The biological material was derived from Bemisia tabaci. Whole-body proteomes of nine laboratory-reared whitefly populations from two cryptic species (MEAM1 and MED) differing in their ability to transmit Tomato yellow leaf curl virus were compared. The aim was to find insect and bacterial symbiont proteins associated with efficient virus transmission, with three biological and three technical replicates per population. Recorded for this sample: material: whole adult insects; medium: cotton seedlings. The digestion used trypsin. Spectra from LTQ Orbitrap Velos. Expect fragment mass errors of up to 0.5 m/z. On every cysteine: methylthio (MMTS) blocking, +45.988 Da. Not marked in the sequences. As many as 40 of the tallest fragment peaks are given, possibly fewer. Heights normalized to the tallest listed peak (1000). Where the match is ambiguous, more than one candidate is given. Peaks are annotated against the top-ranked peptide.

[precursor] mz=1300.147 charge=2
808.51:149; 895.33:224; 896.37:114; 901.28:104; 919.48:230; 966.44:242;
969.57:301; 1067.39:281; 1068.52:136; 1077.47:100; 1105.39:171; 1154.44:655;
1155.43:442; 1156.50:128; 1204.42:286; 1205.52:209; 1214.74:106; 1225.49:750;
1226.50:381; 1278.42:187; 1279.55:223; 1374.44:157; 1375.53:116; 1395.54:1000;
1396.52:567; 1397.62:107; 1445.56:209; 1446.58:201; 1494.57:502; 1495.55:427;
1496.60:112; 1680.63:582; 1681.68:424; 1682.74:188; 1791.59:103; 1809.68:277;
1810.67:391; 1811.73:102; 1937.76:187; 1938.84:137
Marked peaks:
895.33: y8
966.44: y9 +A
1067.39: y10 +T
1154.44: y11 +S
1225.49: y12 +A
1395.54: y14 +VA
1494.57: y15 +V
1680.63: y16 +W
1809.68: y17 +E
1937.76: y18 +K
969.57: y18(2+)
1214.74: y22(2+)
919.48: b8
1105.39: b9 +W
1204.42: b10 +V
1374.44: b12 +VA
1445.56: b13 +A
1278.42: y13-H2O
1279.55: y13-NH3
901.28: b8-H2O
1077.47: a9
896.37: y8+i
1068.52: y10+i
1155.43: y11+i
1205.52: b10+i
1226.50: y12+i
1375.53: b12+i
1396.52: y14+i
1446.58: b13+i
1495.55: y15+i
1681.68: y16+i
1938.84: y18+i
Call: GNYLVDKEWVVAASTASGSVFGWR - confident, 99%
Modified residues: none
Molecular formula: C119H175N31O35
Matched intensity: 89%
Cleavages seen: 11 of 23
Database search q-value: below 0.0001